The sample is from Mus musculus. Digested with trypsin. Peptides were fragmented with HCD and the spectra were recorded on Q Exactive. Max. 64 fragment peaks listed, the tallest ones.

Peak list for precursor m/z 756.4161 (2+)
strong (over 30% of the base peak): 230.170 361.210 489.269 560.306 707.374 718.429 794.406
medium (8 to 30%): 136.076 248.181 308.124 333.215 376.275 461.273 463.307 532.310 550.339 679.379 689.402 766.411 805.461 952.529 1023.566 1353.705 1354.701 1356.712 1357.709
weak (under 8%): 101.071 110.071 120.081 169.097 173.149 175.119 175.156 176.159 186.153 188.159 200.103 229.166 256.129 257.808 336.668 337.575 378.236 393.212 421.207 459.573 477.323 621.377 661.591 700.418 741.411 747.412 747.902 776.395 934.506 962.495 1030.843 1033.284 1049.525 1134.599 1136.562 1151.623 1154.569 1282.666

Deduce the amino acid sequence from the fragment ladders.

Precursor: m/z 756.4161; charge: 2+; neutral mass: 1510.818 Da.

y ions, from the C-terminus, starting at water plus a proton (19.018):
y1 376.275: +357.257 = K(+229.16)
y2 463.307: +87.032 = S
y3 550.339: +87.032 = S
y4 621.377: +71.038 = A
y5 718.429: +97.052 = P
y6 805.461: +87.032 = S
y7 952.529: +147.068 = F
y8 1023.566: +71.037 = A
y9 1151.623: +128.057 = Q
Final y -> MH+: 360.20 = M with the terminal +229.16

Start at 1.007 (a proton) and follow the b series from the N-terminus:
b1 361.210: +360.203 = M with the terminal +229.16
b2 489.269: +128.059 = Q
b3 560.306: +71.037 = A
b4 707.374: +147.068 = F
b5 794.406: +87.032 = S
b7 962.495: +168.089 = maybe A + P; order not shown
b8 1049.525: +87.030 = S
b9 1136.562: +87.037 = S
What remains between the final b ion and the whole peptide (MH+, less water)? 357.25 = K(+229.16)

Match = (tmt)-MQAFSPASSK(tmt), mass (calc.) = 1510.822 Da.

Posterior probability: 0.99
Peak assignments: 101.071 immonium Q, 120.081 immonium F, 169.097 PA internal, 200.103 QA internal, 230.170 whole tag, 256.129 SPA internal, 333.215 a1, 361.210 b1, 376.275 y1, 461.273 a2, 463.307 y2, 489.269 b2, 532.310 a3, 550.339 y3, 560.306 b3, 621.377 y4, 679.379 a4, 700.418 y5-H2O, 707.374 b4, 718.429 y5, 747.412 prec-H2O++, 747.902 prec-NH3++, 766.411 a5, 776.395 b5-H2O, 794.406 b5, 805.461 y6, 934.506 a7, 952.529 y7, 962.495 b7, 1023.566 y8, 1049.525 b8, 1134.599 y9-NH3, 1136.562 b9, 1151.623 y9